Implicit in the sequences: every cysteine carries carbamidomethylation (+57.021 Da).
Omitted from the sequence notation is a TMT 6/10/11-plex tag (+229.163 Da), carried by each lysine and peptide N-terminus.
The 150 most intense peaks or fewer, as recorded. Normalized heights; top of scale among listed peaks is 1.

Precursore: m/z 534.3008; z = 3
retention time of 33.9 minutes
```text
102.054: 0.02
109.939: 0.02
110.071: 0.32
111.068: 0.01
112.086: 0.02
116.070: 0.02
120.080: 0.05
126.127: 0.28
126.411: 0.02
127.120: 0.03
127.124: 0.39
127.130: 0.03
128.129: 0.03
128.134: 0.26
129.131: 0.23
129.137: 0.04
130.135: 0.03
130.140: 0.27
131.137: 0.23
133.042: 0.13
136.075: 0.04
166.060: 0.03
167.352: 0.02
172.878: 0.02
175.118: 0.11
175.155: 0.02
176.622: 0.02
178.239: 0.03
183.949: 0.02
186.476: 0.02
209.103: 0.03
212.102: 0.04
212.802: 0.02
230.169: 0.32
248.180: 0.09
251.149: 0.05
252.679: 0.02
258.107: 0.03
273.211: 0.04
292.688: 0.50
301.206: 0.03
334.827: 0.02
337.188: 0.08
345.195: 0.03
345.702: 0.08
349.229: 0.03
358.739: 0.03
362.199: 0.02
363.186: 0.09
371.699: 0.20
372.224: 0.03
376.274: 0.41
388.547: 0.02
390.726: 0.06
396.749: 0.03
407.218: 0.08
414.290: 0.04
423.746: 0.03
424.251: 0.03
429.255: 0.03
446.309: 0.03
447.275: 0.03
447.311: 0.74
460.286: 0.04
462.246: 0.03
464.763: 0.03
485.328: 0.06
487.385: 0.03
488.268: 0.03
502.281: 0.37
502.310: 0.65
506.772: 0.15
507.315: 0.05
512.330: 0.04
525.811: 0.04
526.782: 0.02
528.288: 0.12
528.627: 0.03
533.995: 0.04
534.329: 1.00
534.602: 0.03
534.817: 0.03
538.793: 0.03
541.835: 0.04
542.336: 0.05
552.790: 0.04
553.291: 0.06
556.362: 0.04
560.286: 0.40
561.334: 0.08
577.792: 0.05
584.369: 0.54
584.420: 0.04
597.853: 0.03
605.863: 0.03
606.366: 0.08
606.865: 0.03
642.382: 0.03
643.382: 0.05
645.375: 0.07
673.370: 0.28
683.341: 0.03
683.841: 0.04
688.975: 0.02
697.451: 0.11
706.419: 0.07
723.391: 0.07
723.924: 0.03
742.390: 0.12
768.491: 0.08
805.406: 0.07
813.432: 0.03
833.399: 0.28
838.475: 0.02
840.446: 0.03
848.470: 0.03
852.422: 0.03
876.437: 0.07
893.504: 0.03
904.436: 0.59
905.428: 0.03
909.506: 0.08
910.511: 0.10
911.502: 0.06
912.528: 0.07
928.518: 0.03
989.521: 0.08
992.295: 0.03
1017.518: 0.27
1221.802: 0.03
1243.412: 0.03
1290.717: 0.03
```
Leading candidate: DTNLCAIHAK
Match probability: 99%
Calculated mass: 1599.8809 Da | Intensity explained: 55%
Ions assigned: 376.274: y1, 447.311: y2, 584.369: y3, 292.688: y3^2, 697.451: y4, 349.229: y4^2, 768.491: y5, 928.518: y6, 464.763: y6^2, 345.195: b1, 560.286: b3, 673.370: b4, 833.399: b5, 904.436: b6, 1017.518: b7, 577.792: b8^2, 645.375: a4, 805.406: a5, 876.437: a6, 989.521: a7, 209.103: int. HA, 251.149: int. IH, 110.071: imm. H, 133.042: imm. C(cam), 230.169: whole tag, 126.127: tag reporter, 127.120: tag reporter, 127.124: tag reporter, 127.130: tag reporter, 128.129: tag reporter, 128.134: tag reporter, 129.131: tag reporter, 129.137: tag reporter, 130.135: tag reporter, 130.140: tag reporter, 131.137: tag reporter

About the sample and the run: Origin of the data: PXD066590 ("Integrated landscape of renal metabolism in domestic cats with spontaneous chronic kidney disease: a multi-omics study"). Sampled organism(s): Felis catus. Sample conditions: material: kidney cortex. Proteins were digested with trypsin. Recorded on Orbitrap Fusion Lumos.